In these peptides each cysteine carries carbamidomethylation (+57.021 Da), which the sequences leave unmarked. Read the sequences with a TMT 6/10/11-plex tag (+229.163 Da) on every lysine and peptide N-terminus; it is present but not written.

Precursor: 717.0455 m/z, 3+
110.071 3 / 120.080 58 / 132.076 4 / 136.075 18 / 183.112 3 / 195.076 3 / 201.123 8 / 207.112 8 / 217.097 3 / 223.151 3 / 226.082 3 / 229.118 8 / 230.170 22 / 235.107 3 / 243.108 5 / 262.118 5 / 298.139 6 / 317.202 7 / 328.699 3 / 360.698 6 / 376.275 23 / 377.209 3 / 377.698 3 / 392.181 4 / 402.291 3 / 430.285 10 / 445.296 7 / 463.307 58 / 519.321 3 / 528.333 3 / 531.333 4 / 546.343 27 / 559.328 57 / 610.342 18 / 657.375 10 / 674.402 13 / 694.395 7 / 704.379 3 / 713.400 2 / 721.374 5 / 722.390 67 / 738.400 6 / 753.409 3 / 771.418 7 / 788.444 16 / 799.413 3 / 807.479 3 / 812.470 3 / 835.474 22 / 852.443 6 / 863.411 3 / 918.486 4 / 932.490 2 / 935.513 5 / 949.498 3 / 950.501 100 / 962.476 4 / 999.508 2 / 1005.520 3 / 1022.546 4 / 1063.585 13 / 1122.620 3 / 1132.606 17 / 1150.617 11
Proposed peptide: SLEYLDLSFNQM[Oxidation]SK
Conf.: 0.99
PTMs: oxidation on M12
Molecular formula: C90[13C]8H155N19[15N]2O30S
Intensity explained: 90%
Measured neutral mass: 2148.115 Da
Order taken from the database: none
Interpreted peaks: 376.275 (y1), 463.307 (y2), 610.342 (y3), 738.400 (y4), 852.443 (y5), 999.508 (y6), 317.202 (b1), 430.285 (b2), 559.328 (b3), 722.390 (b4), 835.474 (b5), 950.501 (b6), 1063.585 (b7), 1150.617 (b8), 445.296 (y2-H2O), 223.151 (y2-H2O²⁺), 546.343 (y3-CH4SO), 674.402 (y4-CH4SO), 721.374 (y4-NH3), 360.698 (y4-H2O²⁺), 788.444 (y5-CH4SO), 935.513 (y6-CH4SO), 1022.546 (y7-CH4SO), 704.379 (b4-H2O), 932.490 (b6-H2O), 1132.606 (b8-H2O), 402.291 (a2), 531.333 (a3), 694.395 (a4), 807.479 (a5), 1122.620 (a8), 183.112 (internal LS-H2O), 201.123 (internal LS), 207.112 (internal SF-CO), 217.097 (internal SF-H2O), 229.118 (internal LD), 235.107 (internal SF), 243.108 (internal NQ), 262.118 (internal FN), 392.181 (internal YLD), 120.080 (Imm-F), 136.075 (Imm-Y), 230.170 (cleaved tag)

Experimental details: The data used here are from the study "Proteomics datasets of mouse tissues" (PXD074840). The sample derives from Mus musculus. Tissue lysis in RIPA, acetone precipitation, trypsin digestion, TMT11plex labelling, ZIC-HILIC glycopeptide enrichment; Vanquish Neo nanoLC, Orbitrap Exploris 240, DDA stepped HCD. Sample details: strain: C57BL/6N; sex: male and female mixed in TMT set. Protease used: trypsin. Fragmentation by HCD; spectra measured on Orbitrap Exploris 240.